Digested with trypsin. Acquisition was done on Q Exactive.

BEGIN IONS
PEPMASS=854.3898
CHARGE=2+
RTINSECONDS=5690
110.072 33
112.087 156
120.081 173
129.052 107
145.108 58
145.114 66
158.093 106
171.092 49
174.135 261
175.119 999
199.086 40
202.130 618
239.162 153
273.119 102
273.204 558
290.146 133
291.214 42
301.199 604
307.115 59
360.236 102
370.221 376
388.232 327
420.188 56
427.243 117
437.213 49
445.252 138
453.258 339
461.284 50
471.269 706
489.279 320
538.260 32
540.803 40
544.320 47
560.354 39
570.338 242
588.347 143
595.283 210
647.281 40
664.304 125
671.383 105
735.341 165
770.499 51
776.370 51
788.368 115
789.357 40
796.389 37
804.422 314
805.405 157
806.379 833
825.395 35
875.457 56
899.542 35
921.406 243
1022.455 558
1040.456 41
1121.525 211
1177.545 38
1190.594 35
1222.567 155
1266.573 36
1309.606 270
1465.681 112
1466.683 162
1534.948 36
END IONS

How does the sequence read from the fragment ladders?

Neutral mass 1706.765 Da (precursor m/z 854.3898, 2+).

y-ion ladder, read starting at the C-terminus, from H2O plus a proton (19.018):
y1 175.119: +156.101 = R
y2 290.146: +115.027 = D
y3 437.213: +147.067 = F
y4 538.260: +101.047 = T
y5 595.283: +57.023 = G
Last y -> MH+ (whole peptide): 1112.49 = a stretch that the mass alone does not identify

b ions, from the N-terminus, starting at a proton (1.007):
b1 202.130: +201.123 = G with the terminal +144.10
b2 301.199: +99.069 = V
b3 388.232: +87.033 = S
b4 489.279: +101.047 = T
b5 588.347: +99.068 = V
b7 804.422: +216.075 = a gap that fits D + T, or E + S (order open)
b8 875.457: +71.035 = A

Given the precursor mass, the b ion at 875.457 and the y ion at 595.283 break bonds that are 238.04 apart: a stretch that the mass alone does not identify

Result: [iTRAQ4plex]-GVSTV[216.075]A[238.04]GTFDR, incomplete where a mass is shown.

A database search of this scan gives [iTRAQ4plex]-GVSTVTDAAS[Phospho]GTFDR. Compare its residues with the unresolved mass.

The gap of 216.075 is TD, calculated 216.075.
The gap of 238.04 is AS[Phospho], calculated 238.035.
Calculated mass 1706.763 Da; observed 1706.765 Da.

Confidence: very strong, 99%
Fragment ions:
imm. R-NH3: 112.087
imm. F: 120.081
whole tag: 145.108
y(1)-NH3+: 158.093
a(1)+: 174.135
y(1)+: 175.119
b(1)+: 202.130
y(2)-NH3+: 273.119
a(2)+: 273.204
y(2)+: 290.146
b(2)+: 301.199
a(3)+: 360.236
b(3)-H2O+: 370.221
b(3)+: 388.232
y(3)-NH3+: 420.188
y(3)+: 437.213
a(4)+: 461.284
b(4)-H2O+: 471.269
b(4)+: 489.279
y(4)+: 538.260
a(5)+: 560.354
b(5)-H2O+: 570.338
b(5)+: 588.347
y(5)+: 595.283
y(6)-H3PO4+: 664.304
b(6)-H2O+: 671.383
y(7)-H3PO4+: 735.341
b(7)+: 804.422
prec-H3PO4++: 805.405
y(8)-H3PO4+: 806.379
b(8)+: 875.457
y(9)-H3PO4+: 921.406
y(10)-H3PO4+: 1022.455
y(11)-H3PO4+: 1121.525
y(12)-H3PO4+: 1222.567
y(13)-H3PO4+: 1309.606